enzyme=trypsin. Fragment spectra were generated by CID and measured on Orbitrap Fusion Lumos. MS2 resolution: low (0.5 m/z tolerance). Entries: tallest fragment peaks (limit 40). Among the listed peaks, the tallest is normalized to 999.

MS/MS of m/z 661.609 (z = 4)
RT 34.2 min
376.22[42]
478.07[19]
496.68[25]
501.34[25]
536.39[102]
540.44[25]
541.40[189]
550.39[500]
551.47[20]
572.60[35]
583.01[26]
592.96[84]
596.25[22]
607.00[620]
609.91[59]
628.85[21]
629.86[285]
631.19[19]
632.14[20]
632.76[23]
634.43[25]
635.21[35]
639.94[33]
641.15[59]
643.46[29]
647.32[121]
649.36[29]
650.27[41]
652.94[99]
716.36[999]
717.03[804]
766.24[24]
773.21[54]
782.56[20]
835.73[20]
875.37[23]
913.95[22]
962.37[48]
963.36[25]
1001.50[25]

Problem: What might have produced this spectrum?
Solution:
1. [TMT6plex]-C[Carbamidomethyl]QEEVSHIPAVYPGAFRPK[TMT6plex] - 99%

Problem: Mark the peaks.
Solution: 376.22 y1 | 1001.50 y7 | 716.36 y11++ | 773.21 y12++ | 647.32 b3 | 875.37 b5 | 962.37 b6 | 550.39 b7++ | 607.00 b8++ | 541.40 b7-H2O++ | 963.36 b6 isotope

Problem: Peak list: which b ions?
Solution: b3, b5, b6, b7 and b8.

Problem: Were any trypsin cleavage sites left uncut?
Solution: Missed sites: 0.